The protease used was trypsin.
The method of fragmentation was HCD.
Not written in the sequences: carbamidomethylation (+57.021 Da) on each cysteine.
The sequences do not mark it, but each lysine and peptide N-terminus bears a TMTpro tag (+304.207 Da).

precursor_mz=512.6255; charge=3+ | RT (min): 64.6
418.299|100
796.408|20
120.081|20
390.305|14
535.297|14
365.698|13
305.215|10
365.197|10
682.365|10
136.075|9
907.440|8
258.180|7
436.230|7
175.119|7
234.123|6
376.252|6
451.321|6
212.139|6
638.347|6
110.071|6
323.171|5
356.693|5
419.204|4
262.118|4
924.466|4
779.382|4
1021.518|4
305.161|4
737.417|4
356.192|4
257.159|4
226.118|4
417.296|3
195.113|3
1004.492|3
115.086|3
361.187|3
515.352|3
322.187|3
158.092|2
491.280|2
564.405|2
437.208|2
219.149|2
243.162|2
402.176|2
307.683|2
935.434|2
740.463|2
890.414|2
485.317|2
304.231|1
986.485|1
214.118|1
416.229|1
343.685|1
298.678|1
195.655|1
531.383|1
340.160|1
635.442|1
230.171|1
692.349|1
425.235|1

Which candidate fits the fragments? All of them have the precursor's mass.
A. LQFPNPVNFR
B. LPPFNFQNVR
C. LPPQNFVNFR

C, peptide LPPQNFVNFR.

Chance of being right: 99%
Ion assignments:
175.119,y1
322.187,y2
436.230,y3
535.297,y4
682.365,y5
796.408,y6
924.466,y7
1021.518,y8
418.299,b1
515.352,b2
740.463,b4
158.092,y1-NH3
305.161,y2-NH3
419.204,y3-NH3
779.382,y6-NH3
907.440,y7-NH3
1004.492,y8-NH3
390.305,a1
195.113,internal PP
214.118,internal VN
226.118,internal PQ
234.123,internal NF-CO
262.118,internal NF
323.171,internal PPQ
340.160,internal PQN
361.187,internal NFV
120.081,immonium F
305.215,intact tag